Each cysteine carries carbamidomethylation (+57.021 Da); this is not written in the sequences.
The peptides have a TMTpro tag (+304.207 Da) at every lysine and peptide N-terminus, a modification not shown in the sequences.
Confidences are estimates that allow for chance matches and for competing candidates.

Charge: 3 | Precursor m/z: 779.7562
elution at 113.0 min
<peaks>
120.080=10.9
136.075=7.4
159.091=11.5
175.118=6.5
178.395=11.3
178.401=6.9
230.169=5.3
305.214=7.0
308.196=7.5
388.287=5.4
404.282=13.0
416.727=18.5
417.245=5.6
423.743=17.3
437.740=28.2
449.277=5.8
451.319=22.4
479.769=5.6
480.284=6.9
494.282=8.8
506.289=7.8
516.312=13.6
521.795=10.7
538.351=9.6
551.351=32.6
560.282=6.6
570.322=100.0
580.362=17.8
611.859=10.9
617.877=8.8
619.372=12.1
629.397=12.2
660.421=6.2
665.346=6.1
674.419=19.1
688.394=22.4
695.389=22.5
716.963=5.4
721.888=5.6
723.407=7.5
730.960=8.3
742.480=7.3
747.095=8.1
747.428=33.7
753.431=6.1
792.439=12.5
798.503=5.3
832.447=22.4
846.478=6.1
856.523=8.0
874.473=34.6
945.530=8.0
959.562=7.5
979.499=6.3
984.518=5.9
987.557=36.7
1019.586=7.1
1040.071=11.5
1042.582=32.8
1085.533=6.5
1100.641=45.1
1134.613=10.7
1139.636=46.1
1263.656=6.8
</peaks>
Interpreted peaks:
159.091: imm W
305.214: cleaved tag
308.196: internal-LPP
416.727: y4++
451.319: y1
506.289: b2
521.795: y6++
560.282: internal-PPIHD
570.322: y7++
580.362: y2
619.372: b3
688.394: b4-H3PO4
695.389: y3
747.095: precursor-H3PO4+++
832.447: y4
874.473: b5-H3PO4
945.530: y5
987.557: b6-H3PO4
1042.582: y6
1085.533: b6
1100.641: b7-H3PO4
1139.636: y7
Ranking:
#1 SNIS(+79.97)WILPPIHDEK: high, 99%
Chemical formula: C92[13C]14H168N21[15N]4O31P
Monoisotopic mass: 2336.2427 Da
Precursor mass error: +1.7 ppm
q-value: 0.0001
Source protein: Very large A-kinase anchor protein (CRYBG3, Q68DQ2)
Protein positions: 938-951
Species: Homo sapiens

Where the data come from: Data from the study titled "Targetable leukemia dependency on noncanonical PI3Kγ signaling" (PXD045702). This one is from Homo sapiens. Recorded for this sample: extract: phosphopeptide enrichment (Fe-NTA). The protein sample was treated with trypsin for digestion. Acquired on Orbitrap Fusion Lumos with HCD.